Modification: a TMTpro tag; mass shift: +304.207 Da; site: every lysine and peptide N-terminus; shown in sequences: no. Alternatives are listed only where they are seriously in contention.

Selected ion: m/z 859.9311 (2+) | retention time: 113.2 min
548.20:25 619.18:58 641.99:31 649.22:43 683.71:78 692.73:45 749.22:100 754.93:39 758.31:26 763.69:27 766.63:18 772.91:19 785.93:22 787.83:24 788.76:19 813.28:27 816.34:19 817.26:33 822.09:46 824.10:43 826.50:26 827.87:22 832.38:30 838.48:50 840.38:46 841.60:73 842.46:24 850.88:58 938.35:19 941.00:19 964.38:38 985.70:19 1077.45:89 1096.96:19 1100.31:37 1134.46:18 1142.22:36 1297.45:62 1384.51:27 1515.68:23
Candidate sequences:
1. GWAPTFLGYSMQG (99%)
Modified residues: only the fixed ones | Intensity explained: 34% | Cleavages seen: 9 of 12 | Source protein: Solute carrier family 25 member 3 (SLC25A3, Q00325) | Protein positions: 122-134 | Protein's organism: Homo sapiens | Precursor neutral mass: 1717.848 Da | Peptide ends: one end was not made by the enzyme | Residues whose order the peaks leave open: G1-W2, P4-T5, Q12-G13
Peak annotations: 548.20 b2, 619.18 b3, 641.99 y6, 817.26 b5, 850.88 prec-H2O++, 964.38 b6, 1077.45 b7, 1100.31 y10, 1134.46 b8, 1297.45 b9, 1384.51 b10, 1515.68 b11

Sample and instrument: The sample analysed here came from Homo sapiens. Conditions of this sample: strain: THP-1; material: cells, anti-FLAG immunoprecipitate; treatment: anti-FLAG pull-down; mixed bait: parental, FLAG-KANSL2, FLAG-KANSL3, FLAG-KAT8. Enzyme used for proteolysis: trypsin. Acquisition details: instrument Orbitrap Fusion Lumos, fragmentation CID. MS2 resolution: low (0.5 m/z tolerance).